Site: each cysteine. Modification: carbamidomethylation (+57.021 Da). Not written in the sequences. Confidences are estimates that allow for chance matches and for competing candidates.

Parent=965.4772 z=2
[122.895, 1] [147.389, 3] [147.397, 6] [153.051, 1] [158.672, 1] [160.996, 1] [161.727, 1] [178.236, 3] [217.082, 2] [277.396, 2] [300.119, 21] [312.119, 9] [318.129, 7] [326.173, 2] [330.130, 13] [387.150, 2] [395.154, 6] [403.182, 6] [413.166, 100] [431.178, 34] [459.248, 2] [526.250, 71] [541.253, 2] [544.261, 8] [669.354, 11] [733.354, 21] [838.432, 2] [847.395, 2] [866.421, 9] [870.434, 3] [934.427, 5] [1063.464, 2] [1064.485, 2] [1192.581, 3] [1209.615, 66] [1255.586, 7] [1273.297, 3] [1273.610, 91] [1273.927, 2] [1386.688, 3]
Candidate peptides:
1) [Acetyl]-ASETLIPLESNPEVM[Oxidation]NK, probability 0.99
Modified residues: acetylation on the N-terminus and oxidation on M15; Chemical formula: C82H136N20O31S; Theoretical neutral mass: 1928.9401 Da; Intensity explained: 90%; Backbone bonds with an ion: 8 of 16; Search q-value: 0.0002; Protein: Ubiquitin carboxyl-terminal hydrolase (LOC113497019, A0A7E5VV85); Position in protein: 2-18; Species: Trichoplusia ni; Precursor neutral mass: 1928.940 Da; Residues whose order the peaks leave open: A1-E3, P7-L8, P12-K17
Explained peaks:
- y6, 733.354
- y7, 847.395
- y8, 934.427
- y9, 1063.464
- y11, 1273.610
- y12, 1386.688
- b3, 330.130
- b4, 431.178
- b5, 544.261
- y6-CH4SO, 669.354
- y8-CH4SO, 870.434
- y11-CH4SO, 1209.615
- y11-H2O, 1255.586
- b3-H2O, 312.119
- b4-H2O, 413.166
- b5-H2O, 526.250
- a4, 403.182
- internal-SE, 217.082
- internal-SET-H2O, 300.119
- internal-SET, 318.129
- internal-PEV, 326.173

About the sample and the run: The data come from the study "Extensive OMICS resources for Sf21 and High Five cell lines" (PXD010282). Organisms in this study: Spodoptera frugiperda and Trichoplusia ni. The sample: strain: High Five; material: cells; extract: tryptic peptides, high pH reversed-phase prefractionated; method: MaxQuant Andromeda peak list, HCD FTMS. Protease: trypsin. These are deconvoluted peaks, so an ion of higher charge, the precursor included, can appear at its 1+ m/z.